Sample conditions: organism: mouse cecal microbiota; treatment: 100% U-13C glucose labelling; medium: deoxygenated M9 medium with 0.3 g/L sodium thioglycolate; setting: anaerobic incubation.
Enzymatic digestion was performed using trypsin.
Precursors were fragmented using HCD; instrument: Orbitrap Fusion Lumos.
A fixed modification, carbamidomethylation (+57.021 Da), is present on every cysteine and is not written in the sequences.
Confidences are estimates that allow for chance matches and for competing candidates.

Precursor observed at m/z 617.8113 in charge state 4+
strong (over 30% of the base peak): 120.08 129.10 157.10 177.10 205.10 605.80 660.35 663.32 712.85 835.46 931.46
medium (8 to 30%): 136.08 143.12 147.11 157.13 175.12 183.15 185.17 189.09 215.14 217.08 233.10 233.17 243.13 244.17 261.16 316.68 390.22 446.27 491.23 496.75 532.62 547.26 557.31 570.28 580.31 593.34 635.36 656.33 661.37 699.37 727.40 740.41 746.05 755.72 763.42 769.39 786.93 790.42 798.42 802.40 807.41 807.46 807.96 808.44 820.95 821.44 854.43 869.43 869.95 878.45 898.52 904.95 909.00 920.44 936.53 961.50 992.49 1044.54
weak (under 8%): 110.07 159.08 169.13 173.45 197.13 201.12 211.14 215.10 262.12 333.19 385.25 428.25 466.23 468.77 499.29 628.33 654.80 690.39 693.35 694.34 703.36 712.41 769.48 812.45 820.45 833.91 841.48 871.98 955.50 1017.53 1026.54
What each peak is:
  175.12 y1 +R
  635.36 y6
  763.42 y7 +Q
  878.45 y8 +D
  992.49 y9 +N
  496.75 y9²⁺
  570.28 y10²⁺ +F
  605.80 y11²⁺ +A
  663.32 y12²⁺ +D
  712.85 y13²⁺ +V
  769.39 y14²⁺ +I
  833.91 y15²⁺ +E
  869.43 y16²⁺ +A
  904.95 y17²⁺ +A
  961.50 y18²⁺ +L
  746.05 y21³⁺ +ADK
  233.10 b2 +TM
  931.46 b9
  466.23 b9²⁺
  1044.54 b10 +I
  654.80 y12-NH3²⁺
  656.33 b13-H2O²⁺
  205.10 a2
  215.10 internal-VD
  215.14 internal-EI-CO
  243.13 internal-EI
  262.12 internal-FN
  428.25 internal-ADKL
  120.08 imm F
Interpretation: TMADKLAAEIVDAFNDQGGAFKR, probability 0.99
Modifications: none; Elemental formula: C107H170N30O35S; Theoretical neutral mass: 2467.2166 Da; Precursor error: -0.2 ppm; Matched intensity: 39%; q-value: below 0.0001; Order not shown by the fragments: T1-M2, A3-K5, G18-K22